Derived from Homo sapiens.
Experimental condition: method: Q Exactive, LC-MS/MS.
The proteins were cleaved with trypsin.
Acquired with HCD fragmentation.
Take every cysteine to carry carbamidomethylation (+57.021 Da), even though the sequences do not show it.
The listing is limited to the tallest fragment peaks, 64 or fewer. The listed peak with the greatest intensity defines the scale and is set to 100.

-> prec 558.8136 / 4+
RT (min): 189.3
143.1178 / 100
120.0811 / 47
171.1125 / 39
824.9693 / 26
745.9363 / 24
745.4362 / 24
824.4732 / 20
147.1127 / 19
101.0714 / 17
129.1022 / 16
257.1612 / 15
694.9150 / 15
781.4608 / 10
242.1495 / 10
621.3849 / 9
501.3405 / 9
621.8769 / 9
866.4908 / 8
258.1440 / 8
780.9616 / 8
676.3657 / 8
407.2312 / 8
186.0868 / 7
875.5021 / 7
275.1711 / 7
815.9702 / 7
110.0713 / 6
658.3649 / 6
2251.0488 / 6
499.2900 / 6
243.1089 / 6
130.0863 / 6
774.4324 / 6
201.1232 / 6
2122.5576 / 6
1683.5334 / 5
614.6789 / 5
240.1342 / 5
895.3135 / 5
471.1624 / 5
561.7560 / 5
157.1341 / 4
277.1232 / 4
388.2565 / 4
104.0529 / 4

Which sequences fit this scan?
AVANQTSATFLRVVGSELIQK
Match confidence: 0.99

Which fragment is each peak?
101.0714 imm Q
120.0811 imm F
129.1022 y1-H2O
130.0863 y1-NH3
143.1178 a2
147.1127 y1
171.1125 b2
186.0868 internal AN
242.1495 b3
243.1089 internal NQ
257.1612 y2-H2O
258.1440 y2-NH3
275.1711 y2
388.2565 y3
501.3405 y4
621.3849 y11++
694.9150 y12++
745.4362 y13++
745.9363 y13++ iso1
774.4324 y7
780.9616 y14++
781.4608 y14++ iso1
815.9702 y15-NH3++
824.4732 y15++
824.9693 y15++ iso1
866.4908 y16-NH3++

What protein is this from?
26S proteasome regulatory subunit 4 (PSMC1, P62191), residues 238 to 258.

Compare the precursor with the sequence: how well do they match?
Referenced to the computed m/z of 558.8141, the error is -0.9 ppm.